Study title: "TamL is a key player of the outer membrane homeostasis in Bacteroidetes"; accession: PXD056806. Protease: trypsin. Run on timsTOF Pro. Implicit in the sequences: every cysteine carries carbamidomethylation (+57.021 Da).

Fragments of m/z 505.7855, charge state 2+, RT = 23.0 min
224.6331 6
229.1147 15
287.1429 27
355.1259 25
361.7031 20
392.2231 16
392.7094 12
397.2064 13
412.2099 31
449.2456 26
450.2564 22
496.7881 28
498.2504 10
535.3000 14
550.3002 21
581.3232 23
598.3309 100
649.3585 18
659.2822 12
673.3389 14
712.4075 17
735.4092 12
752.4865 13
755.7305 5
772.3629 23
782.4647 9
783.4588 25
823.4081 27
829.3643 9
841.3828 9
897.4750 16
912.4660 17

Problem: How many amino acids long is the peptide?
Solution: Number of residues: 9.

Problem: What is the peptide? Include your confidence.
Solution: LDALHVNTK [0.99]

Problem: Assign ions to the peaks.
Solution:
- 229.1147: b2
- 449.2456: y8 2+
- 496.7881: precursor-H2O 2+
- 550.3002: b5
- 598.3309: y5
- 649.3585: b6
- 782.4647: y7
- 897.4750: y8